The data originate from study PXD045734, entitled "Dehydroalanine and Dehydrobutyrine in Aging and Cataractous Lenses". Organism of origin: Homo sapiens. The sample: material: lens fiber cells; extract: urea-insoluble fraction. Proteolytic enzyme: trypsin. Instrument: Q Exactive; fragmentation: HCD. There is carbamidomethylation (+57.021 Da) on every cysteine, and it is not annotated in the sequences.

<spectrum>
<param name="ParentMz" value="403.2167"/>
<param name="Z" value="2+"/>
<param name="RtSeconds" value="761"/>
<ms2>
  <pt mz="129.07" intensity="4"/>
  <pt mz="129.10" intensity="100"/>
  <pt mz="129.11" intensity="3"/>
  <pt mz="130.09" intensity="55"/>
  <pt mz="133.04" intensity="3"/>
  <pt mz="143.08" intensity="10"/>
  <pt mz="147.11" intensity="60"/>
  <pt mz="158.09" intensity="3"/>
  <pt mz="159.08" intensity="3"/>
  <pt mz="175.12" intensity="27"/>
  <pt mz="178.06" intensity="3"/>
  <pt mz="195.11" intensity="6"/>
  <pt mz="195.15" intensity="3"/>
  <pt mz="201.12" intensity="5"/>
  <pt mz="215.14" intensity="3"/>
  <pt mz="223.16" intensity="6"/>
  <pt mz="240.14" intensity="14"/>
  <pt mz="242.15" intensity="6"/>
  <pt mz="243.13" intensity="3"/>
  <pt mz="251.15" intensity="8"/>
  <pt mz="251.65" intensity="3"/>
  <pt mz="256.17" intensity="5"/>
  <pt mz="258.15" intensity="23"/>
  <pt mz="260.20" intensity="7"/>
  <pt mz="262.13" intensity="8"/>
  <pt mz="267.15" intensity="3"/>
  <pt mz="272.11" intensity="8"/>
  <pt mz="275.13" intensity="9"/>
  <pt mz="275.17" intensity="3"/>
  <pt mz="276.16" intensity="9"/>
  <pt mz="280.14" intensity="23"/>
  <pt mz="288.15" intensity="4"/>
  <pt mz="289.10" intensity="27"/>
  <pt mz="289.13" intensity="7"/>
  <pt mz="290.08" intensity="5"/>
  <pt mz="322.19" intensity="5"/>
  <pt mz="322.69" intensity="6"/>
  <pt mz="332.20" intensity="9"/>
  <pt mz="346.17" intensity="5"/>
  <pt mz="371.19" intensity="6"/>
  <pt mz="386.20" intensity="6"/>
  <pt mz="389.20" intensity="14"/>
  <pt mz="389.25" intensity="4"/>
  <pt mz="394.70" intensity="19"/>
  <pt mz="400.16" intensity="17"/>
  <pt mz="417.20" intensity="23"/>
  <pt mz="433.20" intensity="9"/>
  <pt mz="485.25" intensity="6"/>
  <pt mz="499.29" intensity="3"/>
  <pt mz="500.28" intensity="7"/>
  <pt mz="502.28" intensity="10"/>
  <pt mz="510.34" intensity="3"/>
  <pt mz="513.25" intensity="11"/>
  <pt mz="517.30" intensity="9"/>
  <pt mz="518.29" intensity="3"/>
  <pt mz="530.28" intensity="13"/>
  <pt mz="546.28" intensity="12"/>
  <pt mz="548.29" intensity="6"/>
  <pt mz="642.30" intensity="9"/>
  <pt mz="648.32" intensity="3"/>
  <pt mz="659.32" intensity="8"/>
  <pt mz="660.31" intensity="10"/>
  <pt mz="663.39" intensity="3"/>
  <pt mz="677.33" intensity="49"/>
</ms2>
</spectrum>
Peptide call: KCIQ[+0.9840]AGK
Probability correct: 0.80
Neutral mass: 804.419 Da
What each peak is:
* 129.10 = y1-H2O
* 130.09 = y1-NH3
* 133.04 = immonium C(cam)
* 147.11 = y1
* 258.15 = y3-NH3
* 272.11 = b2-NH3
* 275.17 = y3
* 289.13 = b2
* 371.19 = int. IQ[+0.9840]AG
* 394.70 = p-NH3++
* 500.28 = y5-NH3
* 513.25 = b4-H2O
* 517.30 = y5
* 642.30 = b6-NH3
* 659.32 = b6
* 660.31 = y6-NH3
* 677.33 = y6